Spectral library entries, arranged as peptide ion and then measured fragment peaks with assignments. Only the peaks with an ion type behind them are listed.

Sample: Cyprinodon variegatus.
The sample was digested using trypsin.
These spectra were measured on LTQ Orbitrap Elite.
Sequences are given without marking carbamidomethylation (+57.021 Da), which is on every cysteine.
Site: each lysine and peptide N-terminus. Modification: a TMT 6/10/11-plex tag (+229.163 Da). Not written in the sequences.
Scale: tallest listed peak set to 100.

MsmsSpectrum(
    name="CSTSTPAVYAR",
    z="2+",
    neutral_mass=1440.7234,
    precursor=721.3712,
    mz=[112.087,136.076,158.093,175.119,229.130,230.171,246.156,268.166,270.145,362.206,369.214,390.201,392.193,409.220,431.230,449.237,477.232,508.287,550.284,560.266,578.280,637.317,647.302,659.349,665.312,676.376,738.361,748.350,766.360,777.424,864.454,906.456,934.450,965.506,1033.518,1052.534],
    rel_int=[8,37,21,78,21,100,18,34,9,46,10,26,18,18,10,8,13,9,10,5,16,9,20,13,54,51,22,41,95,20,12,20,68,11,31,36],
    ion=["imm. R-NH3","imm. Y","y1-NH3","y1","y2-NH3","whole tag","y2","PAV internal","TPA internal","a1","TPAV internal","b1","y3-NH3","y3","PAVY internal","a2","b2","y4","a3","b3-H2O","b3","a4","b4-H2O","y6-NH3","b4","y6","a5","b5-H2O","b5","y7","y8","a7","b7","y9","b8","y10"]
)
Confidence: almost certain, 99%

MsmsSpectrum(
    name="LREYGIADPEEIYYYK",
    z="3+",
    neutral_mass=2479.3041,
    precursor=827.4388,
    mz=[136.076,230.170,343.258,356.145,376.275,481.285,516.805,539.341,622.848,702.401,865.460,1147.629],
    rel_int=[16,23,3,7,20,6,5,15,4,8,7,100],
    ion=["imm. Y","whole tag","b1","PEE internal","y1","b6^2+","b7^2+","y2","b9^2+","y3","y4","b8"]
)
Confidence: highly likely, 90%

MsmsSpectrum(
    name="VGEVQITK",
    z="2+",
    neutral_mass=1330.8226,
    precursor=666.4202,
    mz=[230.170,286.139,301.244,329.238,376.275,386.260,414.197,477.323,487.308,515.303,586.375,590.406,614.370,657.409,701.439,714.435,718.465,742.429,817.536,827.519,855.513,956.568,1003.597,1331.827],
    rel_int=[100,4,23,16,22,8,2,22,16,39,10,14,21,3,3,9,13,35,6,4,10,4,14,46],
    ion=["whole tag","GEV internal","a1","b1","y1","b2","GEVQ internal","y2","a3","b3","a4","y3","b4","parent-H2O^2+","y4-NH3","a5","y4","b5","y5","a6","b6","b7","y7","parent"]
)
Confidence: almost certain, 99%

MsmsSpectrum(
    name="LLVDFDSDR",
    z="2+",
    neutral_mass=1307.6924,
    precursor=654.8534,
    mz=[112.087,120.081,158.092,175.071,175.119,185.056,185.165,203.066,213.160,215.103,230.170,235.108,263.102,273.119,290.146,315.259,328.187,343.254,350.134,359.167,360.152,377.178,378.130,428.343,456.339,465.160,475.178,477.198,492.205,527.409,555.407,621.260,622.243,639.273,670.434,737.271,754.300,817.500,853.365,932.526,966.451,1308.699],
    rel_int=[10,26,22,4,98,3,9,9,5,4,100,12,14,15,9,33,12,52,2,4,14,81,7,8,39,4,9,2,7,3,13,3,4,66,59,4,11,4,9,16,24,40],
    ion=["imm. R-NH3","imm. F","y1-NH3","DS-CO internal","y1","DS-H2O internal","LV-CO internal","DS internal","LV internal","VD internal","whole tag","DF-CO internal","DF internal","y2-NH3","y2","a1","LVD internal","b1","FDS internal","y3-H2O","y3-NH3","y3","DFD internal","a2","b2","DFDS internal","y4-NH3","VDFD internal","y4","a3","b3","y5-H2O","y5-NH3","y5","b4","y6-NH3","y6","b5","y7","b6","y8","parent"]
)
Confidence: almost certain, 99%

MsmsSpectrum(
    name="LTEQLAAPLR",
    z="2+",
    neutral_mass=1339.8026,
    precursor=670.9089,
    mz=[101.071,112.087,158.092,175.119,230.170,271.177,313.187,315.259,343.255,359.156,368.230,385.256,439.268,444.302,456.292,545.350,573.344,640.411,673.407,701.403,768.469,814.486,885.525,897.511,956.553,998.563],
    rel_int=[5,5,8,40,100,10,5,13,15,7,40,14,5,8,6,7,23,3,7,64,14,28,31,6,11,22],
    ion=["imm. Q","imm. R-NH3","y1-NH3","y1","whole tag","y2-NH3","QLA internal","a1","b1","TEQ internal","y3-NH3","y3","y4-NH3","b2","y4","a3","b3","y6","a4","b4","y7","b5","b6","y8","b7","y9"]
)
Confidence: almost certain, 99%

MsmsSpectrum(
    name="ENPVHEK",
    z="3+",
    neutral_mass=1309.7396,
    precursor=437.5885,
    mz=[102.055,110.071,230.171,331.218,359.213,376.276,473.256,487.307,505.319,570.308,642.380,669.378,741.445],
    rel_int=[3,34,30,4,21,24,100,4,27,9,16,6,1],
    ion=["imm. E","imm. H","whole tag","a1","b1","y1","b2","y2-H2O","y2","b3","y3","b4","y4"]
)
Confidence: almost certain, 99%